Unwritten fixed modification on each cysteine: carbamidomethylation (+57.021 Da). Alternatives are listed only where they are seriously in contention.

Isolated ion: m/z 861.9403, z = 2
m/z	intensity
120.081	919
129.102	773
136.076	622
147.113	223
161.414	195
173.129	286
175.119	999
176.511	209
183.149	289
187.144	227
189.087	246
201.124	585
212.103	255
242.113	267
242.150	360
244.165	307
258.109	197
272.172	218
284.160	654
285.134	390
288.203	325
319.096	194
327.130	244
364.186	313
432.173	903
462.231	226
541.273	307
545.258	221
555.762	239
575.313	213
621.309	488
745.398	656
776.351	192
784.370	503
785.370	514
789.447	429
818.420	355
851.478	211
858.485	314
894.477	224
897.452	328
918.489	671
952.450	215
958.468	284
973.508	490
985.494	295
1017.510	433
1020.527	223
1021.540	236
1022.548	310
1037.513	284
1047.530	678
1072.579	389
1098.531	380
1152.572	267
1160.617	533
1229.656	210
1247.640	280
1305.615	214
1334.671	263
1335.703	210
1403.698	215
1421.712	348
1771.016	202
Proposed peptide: STISSSLEELTLSAER, high
Mods: none
Formula: C71H123N19O30
Theoretical neutral mass: 1721.8683 Da
Cleavages seen: 12 of 15
Species: Dicentrarchus labrax
Precursor neutral mass: 1721.866 Da
Residues whose order the peaks leave open: L7-E8, S13-E15
Fragment matches: y1 (175.12) | y4 (462.23) | y5 (575.31) | y7 (789.45) | y8 (918.49) | y10 (1160.62) | y11 (1247.64) | y12 (1334.67) | y13 (1421.71) | y15²⁺ (818.42) | b2 (189.09) | b10 (1047.53) | y13-H2O (1403.70) | b3-H2O (284.16) | b6-H2O (545.26)

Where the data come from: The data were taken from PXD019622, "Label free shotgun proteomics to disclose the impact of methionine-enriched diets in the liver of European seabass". The sample analysed here came from Dicentrarchus labrax. Sample conditions: material: liver; time: 85 days of feeding. The enzyme used for digestion was trypsin. MS/MS acquired on Q Exactive.